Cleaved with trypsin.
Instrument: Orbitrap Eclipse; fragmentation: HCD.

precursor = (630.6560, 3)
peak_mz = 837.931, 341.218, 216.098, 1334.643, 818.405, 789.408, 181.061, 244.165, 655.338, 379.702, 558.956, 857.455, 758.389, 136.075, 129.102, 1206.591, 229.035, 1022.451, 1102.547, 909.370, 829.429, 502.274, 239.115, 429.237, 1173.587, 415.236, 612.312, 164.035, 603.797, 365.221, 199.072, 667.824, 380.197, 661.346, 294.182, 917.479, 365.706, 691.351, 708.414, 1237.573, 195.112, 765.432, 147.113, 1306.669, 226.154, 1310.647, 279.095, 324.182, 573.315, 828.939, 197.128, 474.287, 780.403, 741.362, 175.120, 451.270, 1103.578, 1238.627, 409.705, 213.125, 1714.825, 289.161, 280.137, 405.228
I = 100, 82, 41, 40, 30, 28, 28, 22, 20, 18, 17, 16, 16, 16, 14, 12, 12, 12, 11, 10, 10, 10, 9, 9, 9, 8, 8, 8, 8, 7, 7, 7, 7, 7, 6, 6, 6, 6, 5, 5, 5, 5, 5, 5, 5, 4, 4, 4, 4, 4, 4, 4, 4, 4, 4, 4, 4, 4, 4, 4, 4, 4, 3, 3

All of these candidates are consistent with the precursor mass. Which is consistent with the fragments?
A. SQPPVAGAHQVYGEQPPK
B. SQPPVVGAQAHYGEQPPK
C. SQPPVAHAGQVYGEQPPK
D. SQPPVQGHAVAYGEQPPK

Pick C, SQPPVAHAGQVYGEQPPK.

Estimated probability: 0.99
Fragment assignments:
129.102 y(1)-H2O
136.075 imm. Y
147.113 y(1)
195.112 int PP
197.128 int PV
199.072 b(2)-NH3
216.098 b(2)
226.154 y(2)-H2O
244.165 y(2)
294.182 int PPV
341.218 y(3)
365.221 int PPVA
409.705 y(7)++
502.274 int PPVAH
558.956 y(16)+++
573.315 int PPVAHA
655.338 y(6)
691.351 y(13)++
780.403 y(15)-H2O++
789.408 y(15)++
818.405 y(7)
837.931 y(16)++
917.479 y(8)
1102.547 y(10)
1173.587 y(11)
1310.647 y(12)